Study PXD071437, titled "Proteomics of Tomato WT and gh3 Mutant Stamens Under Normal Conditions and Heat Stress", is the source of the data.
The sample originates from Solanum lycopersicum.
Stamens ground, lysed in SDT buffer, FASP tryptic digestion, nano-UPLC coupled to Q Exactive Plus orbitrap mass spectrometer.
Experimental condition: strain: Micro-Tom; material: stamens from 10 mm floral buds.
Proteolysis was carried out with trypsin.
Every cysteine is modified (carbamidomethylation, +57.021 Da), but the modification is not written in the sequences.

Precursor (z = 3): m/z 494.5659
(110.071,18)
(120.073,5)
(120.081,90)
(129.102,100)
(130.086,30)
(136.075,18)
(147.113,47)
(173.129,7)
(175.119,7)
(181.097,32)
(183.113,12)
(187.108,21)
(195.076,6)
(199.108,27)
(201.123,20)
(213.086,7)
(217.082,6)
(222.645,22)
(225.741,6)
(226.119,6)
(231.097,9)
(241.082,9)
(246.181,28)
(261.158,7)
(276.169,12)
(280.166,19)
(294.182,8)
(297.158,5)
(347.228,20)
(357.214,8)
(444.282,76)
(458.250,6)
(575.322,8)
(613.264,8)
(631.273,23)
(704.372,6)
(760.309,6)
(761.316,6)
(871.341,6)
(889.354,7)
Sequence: EEFKDEEMPTVK (prob. 0.99)
Modifications: none; Molecular formula: C64H100N14O24S; Calculated mass: 1480.6756 Da; Backbone bonds with an ion: 5 of 11; Protein match: ATP synthase 24 kDa subunit, mitochondrial (LOC101262000, A0A494G8J8); Protein positions: 223-234; Precursor neutral mass: 1480.676 Da; Residues the ladder does not order: E1-E7
Fragment assignments:
y(1)-H2O: 129.10
imm. F: 120.08
y(4): 444.28
y(1): 147.11
int. PT-H2O: 181.10
y(1)-NH3: 130.09
y(2): 246.18
int. PT: 199.11
b(5)-H2O: 631.27
y(4)++: 222.65
int. TV: 201.12
y(3): 347.23
int. TV-H2O: 183.11
int. FK: 276.17
b(2)-H2O: 241.08
a(2): 231.10
y(5): 575.32
int. TV-CO: 173.13
b(7)-H2O: 889.35
b(6)-H2O: 760.31